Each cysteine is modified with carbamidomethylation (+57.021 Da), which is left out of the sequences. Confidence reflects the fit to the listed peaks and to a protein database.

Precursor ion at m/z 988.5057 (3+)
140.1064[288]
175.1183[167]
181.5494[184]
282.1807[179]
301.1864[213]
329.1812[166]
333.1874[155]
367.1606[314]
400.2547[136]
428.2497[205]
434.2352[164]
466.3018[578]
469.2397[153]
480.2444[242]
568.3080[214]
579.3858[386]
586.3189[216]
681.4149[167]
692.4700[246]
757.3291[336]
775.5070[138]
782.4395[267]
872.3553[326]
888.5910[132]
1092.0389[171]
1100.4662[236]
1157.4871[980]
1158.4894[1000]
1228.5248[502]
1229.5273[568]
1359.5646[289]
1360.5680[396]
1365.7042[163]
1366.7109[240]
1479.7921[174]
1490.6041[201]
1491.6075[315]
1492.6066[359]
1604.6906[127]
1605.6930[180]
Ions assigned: 175.12 y1; 301.19 a4; 329.18 b4; 333.19 y3; 400.25 a5; 428.25 b5; 434.24 y4; 466.30 internal-PK[Propionyl]K[Propionyl]; 568.31 b7-H2O; 579.39 internal-PK[Propionyl]K[Propionyl]L; 586.32 b7; 692.47 internal-PK[Propionyl]K[Propionyl]LL; 757.33 y6; 775.51 internal-PVPK[Propionyl]K[Propionyl]L; 782.44 b9; 872.36 y7; 1100.47 y9; 1157.49 y10; 1158.49 y10 13C; 1228.52 y11; 1229.53 y11 13C; 1359.56 y12; 1360.57 y12 13C; 1365.70 y24-H2O++; 1490.60 y13; 1491.61 y13 13C; 1492.61 y13 13C2
Leading candidate: GTGIVSAPVPK[Propionyl]K[Propionyl]LLMMAGIDDCYTSAR
Conf.: high
Lower-ranked matches: none close
PTMs: propionylation on K11 and propionylation on K12
Formula: C129H215N33O40S3
Theoretical neutral mass: 2962.4966 Da
Explained intensity: 78%
Cleavages seen: 14 of 26
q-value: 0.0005
From protein: Small ribosomal subunit protein uS5 (RPS2, P15880)

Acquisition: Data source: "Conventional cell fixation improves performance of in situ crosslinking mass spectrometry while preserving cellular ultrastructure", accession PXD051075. The study covers Escherichia coli and Homo sapiens. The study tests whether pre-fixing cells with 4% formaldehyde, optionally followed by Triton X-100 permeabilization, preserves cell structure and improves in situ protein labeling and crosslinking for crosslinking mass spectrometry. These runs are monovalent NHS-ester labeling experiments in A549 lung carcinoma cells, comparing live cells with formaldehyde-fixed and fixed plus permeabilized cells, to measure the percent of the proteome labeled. Experimental condition: strain: A549; material: cells; treatment: 4% formaldehyde fixation; dose: 1 mM labeling reagent; time: 30 min labeling; medium: Ham's F-12K with 10% FBS. Proteins were digested with trypsin. Acquisition details: instrument Orbitrap Eclipse, fragmentation HCD.